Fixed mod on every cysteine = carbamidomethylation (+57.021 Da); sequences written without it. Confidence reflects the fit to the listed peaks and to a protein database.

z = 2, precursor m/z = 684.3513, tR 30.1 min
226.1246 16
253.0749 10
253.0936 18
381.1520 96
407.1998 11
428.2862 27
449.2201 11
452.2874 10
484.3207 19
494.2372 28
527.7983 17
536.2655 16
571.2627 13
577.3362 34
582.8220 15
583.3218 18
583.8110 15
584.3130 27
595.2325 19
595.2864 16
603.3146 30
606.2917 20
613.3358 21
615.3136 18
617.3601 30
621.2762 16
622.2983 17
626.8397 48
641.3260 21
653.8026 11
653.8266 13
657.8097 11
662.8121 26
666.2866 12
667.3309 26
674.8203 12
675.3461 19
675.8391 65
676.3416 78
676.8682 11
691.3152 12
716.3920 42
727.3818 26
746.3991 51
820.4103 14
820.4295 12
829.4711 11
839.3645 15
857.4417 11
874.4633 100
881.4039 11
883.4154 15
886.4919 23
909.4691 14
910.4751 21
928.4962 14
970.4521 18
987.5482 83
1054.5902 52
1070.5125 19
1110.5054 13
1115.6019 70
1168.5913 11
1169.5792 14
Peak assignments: {"617.3601": "y(5)", "746.3991": "y(6) +E", "874.4633": "y(7) +Q", "987.5482": "y(8) +I", "1115.6019": "y(9) +Q", "626.8397": "y(10)++ +H", "253.0936": "b(2) +DH", "381.1520": "b(3) +Q", "494.2372": "b(4) +I", "622.2983": "b(5) +Q", "857.4417": "y(7)-NH3", "675.3461": "precursor-H2O++", "675.8391": "precursor-NH3++", "676.3416": "precursor-NH3++ isotope"}
Best match: DHQIQESIIER 99%
Intensity explained: 44% | Observed mass: 1366.688 Da

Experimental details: The sample under study is from Adineta vaga. Digestion enzyme: trypsin. Instrument used: timsTOF Pro.